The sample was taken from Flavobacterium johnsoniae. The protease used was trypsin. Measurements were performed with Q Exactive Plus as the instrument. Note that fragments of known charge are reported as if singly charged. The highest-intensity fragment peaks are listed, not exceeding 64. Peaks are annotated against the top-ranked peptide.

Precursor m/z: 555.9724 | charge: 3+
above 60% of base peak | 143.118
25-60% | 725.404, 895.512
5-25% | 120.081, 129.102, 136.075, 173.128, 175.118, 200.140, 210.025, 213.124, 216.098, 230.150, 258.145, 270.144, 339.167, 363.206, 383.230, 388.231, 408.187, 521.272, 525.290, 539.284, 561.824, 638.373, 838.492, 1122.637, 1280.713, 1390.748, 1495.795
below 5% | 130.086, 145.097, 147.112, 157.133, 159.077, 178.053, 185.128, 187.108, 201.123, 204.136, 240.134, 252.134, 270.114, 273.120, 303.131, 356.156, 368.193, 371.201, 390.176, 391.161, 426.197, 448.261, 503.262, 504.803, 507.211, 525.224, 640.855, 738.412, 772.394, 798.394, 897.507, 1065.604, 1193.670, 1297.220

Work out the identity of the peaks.
175.118 is y1; 388.231 is y3; 525.290 is y4; 638.373 is y5; 725.404 is y6; 363.206 is y6^2+; 838.492 is y7; 895.512 is y8; 448.261 is y8^2+; 504.803 is y9^2+; 1065.604 is y10; 1122.637 is y11; 561.824 is y11^2+; 1193.670 is y12; 1280.713 is y13; 640.855 is y13^2+; 1495.795 is y15; 258.145 is b2; 371.201 is y3-17; 1390.748 is y14-18; 240.134 is b2-18; 368.193 is b3-18; 143.118 is a1; 230.150 is a2; 159.077 is int. SA; 173.128 is int. LS-28; 201.123 is int. LS; 216.098 is int. SQ; 273.120 is int. SAGG; 303.131 is int. SQS

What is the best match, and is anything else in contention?
1. [Carbamidomethyl]-ISQSAGGIGLSIHNVR | 85%

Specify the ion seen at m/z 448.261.
m/z 448.261 is due to y8^2+, that is, the last 8 residues (GLSIHNVR), charge 2+.

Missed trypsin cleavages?
Count: 0.

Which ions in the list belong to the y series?
y1, y3, y4, y5, y6, y7, y8, y9, y10, y11, y12, y13 and y15.

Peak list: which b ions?
b2.